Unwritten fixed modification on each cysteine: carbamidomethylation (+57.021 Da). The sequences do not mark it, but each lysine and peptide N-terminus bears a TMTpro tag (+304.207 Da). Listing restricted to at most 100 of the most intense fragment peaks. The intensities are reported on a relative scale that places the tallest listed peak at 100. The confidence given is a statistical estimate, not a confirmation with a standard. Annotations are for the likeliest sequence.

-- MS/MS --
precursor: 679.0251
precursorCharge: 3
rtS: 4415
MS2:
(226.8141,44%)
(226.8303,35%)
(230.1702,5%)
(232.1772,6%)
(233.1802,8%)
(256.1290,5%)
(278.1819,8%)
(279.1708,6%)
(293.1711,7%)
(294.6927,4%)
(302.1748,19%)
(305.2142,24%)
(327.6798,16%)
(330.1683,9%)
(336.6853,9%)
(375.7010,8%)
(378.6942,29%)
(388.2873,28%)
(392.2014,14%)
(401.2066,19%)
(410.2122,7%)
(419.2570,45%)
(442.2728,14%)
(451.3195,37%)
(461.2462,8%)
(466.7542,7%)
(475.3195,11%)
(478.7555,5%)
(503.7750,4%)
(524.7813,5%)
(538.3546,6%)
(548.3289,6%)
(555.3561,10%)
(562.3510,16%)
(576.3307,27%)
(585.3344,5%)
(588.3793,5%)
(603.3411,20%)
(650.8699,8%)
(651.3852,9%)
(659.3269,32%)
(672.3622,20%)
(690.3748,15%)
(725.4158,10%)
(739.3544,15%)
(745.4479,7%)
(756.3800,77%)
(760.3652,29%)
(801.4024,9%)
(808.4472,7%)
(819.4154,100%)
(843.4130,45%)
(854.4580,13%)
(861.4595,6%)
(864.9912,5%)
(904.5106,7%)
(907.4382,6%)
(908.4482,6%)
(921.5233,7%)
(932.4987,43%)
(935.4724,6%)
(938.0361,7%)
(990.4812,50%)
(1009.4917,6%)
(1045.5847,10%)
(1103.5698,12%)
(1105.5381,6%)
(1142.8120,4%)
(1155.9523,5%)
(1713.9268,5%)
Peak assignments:
659.3269  y5
330.1683  y5(2+)
756.3800  y6
378.6942  y6(2+)
843.4130  y7
990.4812  y8
1103.5698  y9
419.2570  b1
603.3411  b3
690.3748  b4
819.4154  b5
932.4987  b6
1045.5847  b7
739.3544  y6-NH3
585.3344  b3-H2O
672.3622  b4-H2O
801.4024  b5-H2O
904.5106  a6
305.2142  whole tag
Match: NPSSELLFSPPMQQR
Match probability: 99%
Not ruled out: nothing close
Monoisotopic mass: 2034.0529 Da | Error: +0.3 ppm | Intensity explained: 50% | Bonds covered: 9 of 14 | Protein: TolB protein (Bd0632, Q6MQ52) | Organism: Bdellovibrio bacteriovorus

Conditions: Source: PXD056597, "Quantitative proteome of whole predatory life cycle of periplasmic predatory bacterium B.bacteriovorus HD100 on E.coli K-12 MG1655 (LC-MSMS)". Biological source: Bdellovibrio bacteriovorus HD100. The sample: strain: HD100 and K-12 MG1655; material: cell pellet; genotype: wild type; medium: Ca/HEPES buffer. Proteolytic enzyme: trypsin. Which instrument? Orbitrap Fusion Lumos.